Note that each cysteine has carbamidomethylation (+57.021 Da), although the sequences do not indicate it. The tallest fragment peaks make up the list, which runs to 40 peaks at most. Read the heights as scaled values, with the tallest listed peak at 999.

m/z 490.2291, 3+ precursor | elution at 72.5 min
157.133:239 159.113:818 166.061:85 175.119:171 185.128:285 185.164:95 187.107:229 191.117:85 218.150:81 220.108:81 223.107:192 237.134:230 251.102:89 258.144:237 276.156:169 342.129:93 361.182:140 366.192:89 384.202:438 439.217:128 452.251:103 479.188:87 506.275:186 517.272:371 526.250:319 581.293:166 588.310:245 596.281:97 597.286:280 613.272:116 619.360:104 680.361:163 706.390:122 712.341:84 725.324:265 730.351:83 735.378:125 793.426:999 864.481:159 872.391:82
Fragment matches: y2 (276.156), y3 (439.217), y4 (526.250), y5 (597.286), b3 (384.202), b5 (596.281), b6 (725.324), b7 (872.391), y2-H2O (258.144), b3-H2O (366.192), int(PDE) (342.129), int(HPDE) (479.188)
Potential peptides:
1) FVHPDEFASYEK	0.99
Modifications: none
Molecular formula: C69H93N15O21
Calculated mass: 1467.6670 Da
Error: -1.1 ppm
Explained intensity: 28%
Bond coverage: 7 of 11
Neutral mass: 1467.665 Da
Order not shown by the fragments: F1-H3, P4-D5, E11-K12
Probably co-isolated: IALVEAYAK, 2+, precursor 489.29. Ions: b2 (185.128), y2 (218.150), y4 (452.251), y5 (581.293), y6 (680.361), y8 (864.481)

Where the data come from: The study covers Alteromonas macleodii and Ruegeria pomeroyi DSS-3. Sample conditions: strain: DSS-3; material: cells; medium: acetate. The digestion used trypsin. For these measurements the instrument was Orbitrap Fusion.